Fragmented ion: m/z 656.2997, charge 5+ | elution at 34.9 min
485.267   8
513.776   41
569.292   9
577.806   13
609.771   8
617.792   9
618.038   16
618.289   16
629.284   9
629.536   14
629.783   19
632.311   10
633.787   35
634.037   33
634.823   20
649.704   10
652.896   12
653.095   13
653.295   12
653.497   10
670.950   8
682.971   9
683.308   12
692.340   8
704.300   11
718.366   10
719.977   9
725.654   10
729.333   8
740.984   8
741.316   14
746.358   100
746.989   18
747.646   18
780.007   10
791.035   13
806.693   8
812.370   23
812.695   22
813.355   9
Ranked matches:
* RPQYSNPPVQGEVM[Oxidation]EGADNQGAGEQGRPVR, carrying a calcium ion in place of two protons (+37.947 Da) at an undetermined site - 35%
Neutral mass: 3276.462 Da
Ion assignments: 485.267 (y9^2); 513.776 (y10^2); 577.806 (y11^2); 634.823 (y12^2); 692.340 (y13^2); 704.300 (y20^3); 746.989 (y21^3); 780.007 (y22^3); 812.370 (y23^3); 632.311 (b5); 746.358 (b6); 569.292 (y11-NH3^2); 729.333 (b6-NH3); 718.366 (a6); 652.896 (precursor-NH3^5); 653.095 (precursor-NH3^5 iso1); 653.295 (precursor-NH3^5 iso2); 653.497 (precursor-NH3^5 iso3)

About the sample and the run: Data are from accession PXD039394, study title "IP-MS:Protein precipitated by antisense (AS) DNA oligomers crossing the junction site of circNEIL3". Sample organism: Homo sapiens. Proteins were cut into peptides with trypsin. The instrument in this experiment was Q Exactive; ions were fragmented by HCD.